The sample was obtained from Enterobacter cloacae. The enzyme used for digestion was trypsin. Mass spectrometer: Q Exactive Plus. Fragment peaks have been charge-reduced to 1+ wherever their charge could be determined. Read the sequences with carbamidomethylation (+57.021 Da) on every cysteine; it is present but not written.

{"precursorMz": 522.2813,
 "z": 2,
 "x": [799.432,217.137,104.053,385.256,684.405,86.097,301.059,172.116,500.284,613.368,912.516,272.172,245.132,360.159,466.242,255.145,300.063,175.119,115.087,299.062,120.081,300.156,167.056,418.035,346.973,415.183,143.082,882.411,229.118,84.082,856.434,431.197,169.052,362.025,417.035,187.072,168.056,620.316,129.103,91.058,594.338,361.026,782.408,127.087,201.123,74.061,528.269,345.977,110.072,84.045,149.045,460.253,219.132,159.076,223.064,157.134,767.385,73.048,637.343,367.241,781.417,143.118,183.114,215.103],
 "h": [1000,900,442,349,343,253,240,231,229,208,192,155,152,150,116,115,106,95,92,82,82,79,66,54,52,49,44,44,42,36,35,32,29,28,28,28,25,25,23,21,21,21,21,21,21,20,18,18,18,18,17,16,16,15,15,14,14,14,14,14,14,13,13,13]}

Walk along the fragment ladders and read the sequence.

In neutral form, the 2+ precursor at m/z 522.2813 has a mass of 1042.548 Da.

y ladder, read from the C-terminal end, beginning with water plus a proton (19.018):
y1 175.119: +156.101 = R
y2 272.172: +97.053 = P
y3 385.256: +113.084 = L/I
y4 500.284: +115.028 = D
y5 613.368: +113.084 = L/I
y6 684.405: +71.037 = A
y7 799.432: +115.027 = D
y8 912.516: +113.084 = L/I
Between the last y ion and the whole peptide (MH+): 131.04 = M

We read the b series from the N-terminus, starting from a proton (1.007):
b2 245.132: +244.125 = a gap, perhaps F + P, or L/I + M
b3 360.159: +115.027 = D
b4 431.197: +71.038 = A

The spectrum is assigned to MLDALDIPR, calculated mass 1042.548 Da. The mass differences alone cannot distinguish L from I.

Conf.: 99%
Ions assigned:
y1	175.12
y2	272.17
y3	385.26
y4	500.28
y5	613.37
y6	684.41
y7	799.43
y8	912.52
b2	245.13
b3	360.16
b4	431.20
y2-NH3	255.15
y7-H2O	781.42
y7-NH3	782.41
a2	217.14
internal DA-CO	159.08
internal DA	187.07
internal LD-CO	201.12
internal LD	229.12
internal LDA	300.16
internal DALD	415.18
imm(L/I)	86.10
imm(M)	104.05